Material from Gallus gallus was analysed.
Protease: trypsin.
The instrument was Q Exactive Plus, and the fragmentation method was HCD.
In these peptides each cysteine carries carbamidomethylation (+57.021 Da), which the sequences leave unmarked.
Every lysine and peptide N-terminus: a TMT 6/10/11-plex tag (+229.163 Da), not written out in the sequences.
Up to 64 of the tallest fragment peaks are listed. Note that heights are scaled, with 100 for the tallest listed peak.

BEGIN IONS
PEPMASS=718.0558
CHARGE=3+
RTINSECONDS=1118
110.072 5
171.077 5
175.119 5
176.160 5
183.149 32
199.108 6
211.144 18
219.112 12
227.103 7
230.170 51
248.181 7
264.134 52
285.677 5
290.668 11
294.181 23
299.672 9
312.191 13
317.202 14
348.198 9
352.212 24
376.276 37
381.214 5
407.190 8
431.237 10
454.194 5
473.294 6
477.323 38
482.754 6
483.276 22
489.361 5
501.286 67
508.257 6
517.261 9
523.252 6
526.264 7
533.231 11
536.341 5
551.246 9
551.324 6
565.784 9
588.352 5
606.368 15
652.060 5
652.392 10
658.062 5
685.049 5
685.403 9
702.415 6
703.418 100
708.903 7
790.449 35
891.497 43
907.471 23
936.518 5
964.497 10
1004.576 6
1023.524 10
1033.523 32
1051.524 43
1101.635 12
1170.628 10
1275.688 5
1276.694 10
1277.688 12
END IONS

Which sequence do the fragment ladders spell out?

The precursor m/z of 718.0558 at charge 3+ translates to a neutral mass of 2151.146 Da.

y fragments, read from the C-terminus, starting with one water and one proton (19.018):
y1 376.276: +357.258 = K(+229.16)
y2 477.323: +101.047 = T
y3 606.368: +129.045 = E
y4 703.418: +97.050 = P
y5 790.449: +87.031 = S
y6 891.497: +101.048 = T
y7 1004.576: +113.079 = L/I
y8 1101.635: +97.059 = P
End of the y ladder to MH+: 1050.52 = unidentified residues

b series, N-terminal end first, starting from the mass of a proton (1.007):
b1 317.202: +316.195 = S with the terminal +229.16
b3 501.286: +184.084 = a gap that fits P + S (order open)
b ion 907.471: +406.185 = unidentified residues
b ion 964.497: +57.026 = G
b ion 1051.524: +87.027 = S

Reading, N- to C-terminus: S{184.084}{406.185}GSPLTSPETK (unresolved stretches are given as masses). L = Leu or Ile.

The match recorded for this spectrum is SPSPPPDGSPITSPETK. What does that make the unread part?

The gap of 184.084 is PS, calculated 184.085.
The gap of 406.185 is PPPD, calculated 406.185.
The peptide's calculated mass is 2151.147 Da.

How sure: 99%
Peaks accounted for:
- 376.276: y1
- 477.323: y2
- 606.368: y3
- 703.418: y4
- 352.212: y4++
- 790.449: y5
- 891.497: y6
- 1004.576: y7
- 1101.635: y8
- 551.324: y8++
- 317.202: b1
- 501.286: b3
- 907.471: b7
- 964.497: b8
- 1051.524: b9
- 588.352: y3-H2O
- 685.403: y4-H2O
- 483.276: b3-H2O
- 1033.523: b9-H2O
- 473.294: a3
- 1023.524: a9
- 183.149: int PI-CO
- 199.108: int PE-CO
- 211.144: int PI
- 227.103: int PE
- 294.181: int PIT-H2O
- 312.191: int PIT
- 407.190: int PPPD
- 454.194: int PPDGS
- 551.246: int PPPDGS
- 230.170: intact tag